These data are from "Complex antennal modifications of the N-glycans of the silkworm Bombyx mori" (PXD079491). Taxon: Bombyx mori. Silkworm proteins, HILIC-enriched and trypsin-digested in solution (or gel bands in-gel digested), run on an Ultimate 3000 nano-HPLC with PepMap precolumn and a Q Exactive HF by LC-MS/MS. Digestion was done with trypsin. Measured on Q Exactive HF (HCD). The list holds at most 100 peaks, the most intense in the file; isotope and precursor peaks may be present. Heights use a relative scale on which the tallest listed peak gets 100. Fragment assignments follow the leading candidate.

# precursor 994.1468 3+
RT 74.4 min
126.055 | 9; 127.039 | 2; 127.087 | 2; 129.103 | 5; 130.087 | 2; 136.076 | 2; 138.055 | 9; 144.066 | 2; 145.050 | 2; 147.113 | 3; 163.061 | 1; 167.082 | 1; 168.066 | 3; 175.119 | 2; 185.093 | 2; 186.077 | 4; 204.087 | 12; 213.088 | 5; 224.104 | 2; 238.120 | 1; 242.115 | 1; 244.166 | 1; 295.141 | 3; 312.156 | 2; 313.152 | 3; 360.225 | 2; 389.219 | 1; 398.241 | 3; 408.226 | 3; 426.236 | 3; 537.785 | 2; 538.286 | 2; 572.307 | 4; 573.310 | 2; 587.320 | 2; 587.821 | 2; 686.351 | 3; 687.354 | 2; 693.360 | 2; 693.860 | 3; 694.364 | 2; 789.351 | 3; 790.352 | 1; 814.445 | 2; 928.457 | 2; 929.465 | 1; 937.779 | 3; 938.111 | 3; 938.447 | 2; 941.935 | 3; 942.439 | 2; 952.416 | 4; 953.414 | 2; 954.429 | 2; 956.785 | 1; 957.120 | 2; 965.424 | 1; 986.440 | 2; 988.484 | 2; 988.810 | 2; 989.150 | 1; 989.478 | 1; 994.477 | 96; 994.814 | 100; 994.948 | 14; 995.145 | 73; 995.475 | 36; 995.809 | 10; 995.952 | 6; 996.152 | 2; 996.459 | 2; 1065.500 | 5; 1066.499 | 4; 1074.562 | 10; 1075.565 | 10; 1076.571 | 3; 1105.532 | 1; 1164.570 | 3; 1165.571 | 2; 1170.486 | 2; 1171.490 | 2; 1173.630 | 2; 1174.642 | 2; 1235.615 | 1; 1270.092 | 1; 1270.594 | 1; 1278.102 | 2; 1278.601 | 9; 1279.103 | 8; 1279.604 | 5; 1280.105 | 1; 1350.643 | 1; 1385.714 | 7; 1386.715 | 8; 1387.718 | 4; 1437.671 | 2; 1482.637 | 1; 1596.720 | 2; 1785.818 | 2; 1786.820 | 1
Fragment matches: 129.103 (y1-H2O); 130.087 (y1-NH3); 136.076 (immonium Y); 147.113 (y1); 224.104 (internal GPS-H2O); 242.115 (internal GPS); 312.156 (internal PDV); 313.152 (internal GPSA); 360.225 (y3); 389.219 (internal PYK); 398.241 (a5); 408.226 (b5-H2O); 426.236 (b5); 537.785 (y9^2); 538.286 (y9^2 isotope); 572.307 (y5); 573.310 (y5 isotope); 587.320 (y10^2); 587.821 (y10^2 isotope); 686.351 (y6); 687.354 (y6 isotope); 693.360 (y12^2); 693.860 (y12^2 isotope); 694.364 (y12^2 2nd isotope); 789.351 (b16-H2O^2); 814.445 (y7); 1074.562 (y9); 1075.565 (y9 isotope); 1076.571 (y9 2nd isotope); 1105.532 (b12); 1173.630 (y10); 1174.642 (y10 isotope); 1278.102 (y23^2); 1385.714 (y12); 1386.715 (y12 isotope); 1387.718 (y12 2nd isotope)
First choice: IGPSAPSGHSDVC[+57.0215]TTQPDVPYKNPDNVK (0.90)
Monoisotopic mass: 2979.4032 Da | Cleavages seen: 10 of 27 | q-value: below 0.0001 | Order taken from the database: I1-A5, P6-V12, C13-Q16, P17-D18, P20-Y21, P24-D25, N26-V27